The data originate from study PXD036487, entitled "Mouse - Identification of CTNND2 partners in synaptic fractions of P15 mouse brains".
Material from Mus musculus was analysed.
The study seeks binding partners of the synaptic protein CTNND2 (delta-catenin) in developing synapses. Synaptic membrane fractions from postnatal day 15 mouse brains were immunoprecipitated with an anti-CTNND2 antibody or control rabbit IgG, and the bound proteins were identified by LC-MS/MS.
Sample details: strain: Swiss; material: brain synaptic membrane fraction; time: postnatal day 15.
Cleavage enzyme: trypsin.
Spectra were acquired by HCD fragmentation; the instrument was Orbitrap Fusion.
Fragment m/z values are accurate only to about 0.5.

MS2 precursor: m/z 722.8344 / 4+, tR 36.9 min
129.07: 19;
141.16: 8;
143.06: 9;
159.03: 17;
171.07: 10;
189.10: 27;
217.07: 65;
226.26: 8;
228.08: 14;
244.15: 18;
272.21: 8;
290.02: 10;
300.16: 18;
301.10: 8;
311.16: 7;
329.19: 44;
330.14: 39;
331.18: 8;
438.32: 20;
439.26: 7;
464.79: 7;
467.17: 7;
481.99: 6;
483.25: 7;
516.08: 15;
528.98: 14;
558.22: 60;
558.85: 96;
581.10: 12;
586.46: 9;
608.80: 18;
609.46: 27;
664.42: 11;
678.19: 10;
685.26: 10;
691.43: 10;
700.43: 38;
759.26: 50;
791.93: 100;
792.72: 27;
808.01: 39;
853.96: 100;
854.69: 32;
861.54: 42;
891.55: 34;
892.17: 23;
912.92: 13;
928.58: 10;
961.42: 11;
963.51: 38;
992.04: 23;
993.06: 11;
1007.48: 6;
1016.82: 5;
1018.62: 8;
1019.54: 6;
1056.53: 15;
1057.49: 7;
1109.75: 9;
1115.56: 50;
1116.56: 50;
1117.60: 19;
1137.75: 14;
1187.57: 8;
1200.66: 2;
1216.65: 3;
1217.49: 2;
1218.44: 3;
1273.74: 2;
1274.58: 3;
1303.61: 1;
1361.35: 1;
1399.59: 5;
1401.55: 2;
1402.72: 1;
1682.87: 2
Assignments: {"y8": 928.58, "y8²⁺": 464.79, "y10": 1056.53, "y10²⁺": 528.98, "y11²⁺": 586.46, "y13": 1399.59, "y13²⁺": 700.43, "y13³⁺": 467.17, "y16³⁺": 581.10, "y19²⁺": 992.04, "y21²⁺": 1137.75, "y22³⁺": 791.93, "y23³⁺": 853.96, "y24³⁺": 891.55, "b2": 217.07, "b4": 516.08, "y1-H2O": 129.07, "y13-H2O²⁺": 691.43, "a2": 189.10, "b8 or y18²⁺": 963.51, "immonium W": 159.03, "y10 iso1": 1057.49}
Proposed peptides: {"SELWVYKGQGPDEPMDGASGENEHKK": "confident, 99%"}
Formula: C124H186N34O44S | Monoisotopic mass: 2887.3083 Da | Error: +0.1 ppm | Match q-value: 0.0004 | Protein: Inositol 1,4,5-trisphosphate-gated calcium channel ITPR1 (Itpr1, P11881) | Location: 1129-1154 | Observed mass: 2887.308 Da